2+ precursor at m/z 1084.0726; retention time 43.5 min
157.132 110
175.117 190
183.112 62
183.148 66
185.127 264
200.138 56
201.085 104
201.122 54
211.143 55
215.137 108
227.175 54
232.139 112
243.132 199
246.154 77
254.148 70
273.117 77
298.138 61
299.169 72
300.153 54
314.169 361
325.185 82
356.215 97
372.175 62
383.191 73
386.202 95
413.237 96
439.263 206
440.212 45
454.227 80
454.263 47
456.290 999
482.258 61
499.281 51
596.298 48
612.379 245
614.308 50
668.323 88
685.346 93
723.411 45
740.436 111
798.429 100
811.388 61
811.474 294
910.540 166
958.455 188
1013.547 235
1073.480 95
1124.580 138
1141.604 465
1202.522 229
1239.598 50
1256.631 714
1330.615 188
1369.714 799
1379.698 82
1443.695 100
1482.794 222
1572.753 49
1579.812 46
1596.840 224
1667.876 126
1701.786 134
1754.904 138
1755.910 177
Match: LAEVSANIIDQCVAQGVPLAR
Match confidence: very high
Mods: none
Chemical formula: C93H159N27O30S
Share of listed intensity explained: 76%
Backbone bonds with an ion: 17 of 20
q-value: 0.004
Taxon: Flavobacterium johnsoniae
Neutral mass: 2166.131 Da
Stretches of unproven order: L1-A2, G16-V17, P18-L19
Fragment ions: a2 at 157.132, y1 at 175.117, internal PL-CO at 183.148, b2 at 185.127, internal AE at 201.085, internal PL at 211.143, internal II at 227.175, y2 at 246.154, internal GVP at 254.148, internal SAN at 273.117, internal ANI at 299.169, internal AEV at 300.153, b3 at 314.169, internal SANI at 386.202, b4 at 413.237, y4-NH3 at 439.263, y4 at 456.290, b5-H2O at 482.258, y6 at 612.379, b7-NH3 at 668.323, b7 at 685.346, y7-NH3 at 723.411, y7 at 740.436, b8 at 798.429, y8 at 811.474, y9 at 910.540, y10 at 1013.547, y11-NH3 at 1124.580, y11 at 1141.604, b12-H2O at 1239.598, y12 at 1256.631, y13 at 1369.714, y14 at 1482.794, y15-NH3 at 1579.812, y15 at 1596.840, y16 at 1667.876, y17 at 1754.904, y17+i at 1755.910

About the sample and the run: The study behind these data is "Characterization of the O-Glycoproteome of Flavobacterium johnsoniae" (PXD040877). Material from Flavobacterium johnsoniae UW101 was analysed. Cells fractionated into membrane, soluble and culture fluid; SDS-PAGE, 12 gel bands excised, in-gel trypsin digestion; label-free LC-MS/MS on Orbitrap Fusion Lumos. Sample conditions: strain: UW101; material: soluble fraction; extract: SDS-PAGE gel bands, trypsin digest. Digested with trypsin. Analysis was carried out on Orbitrap Fusion Lumos.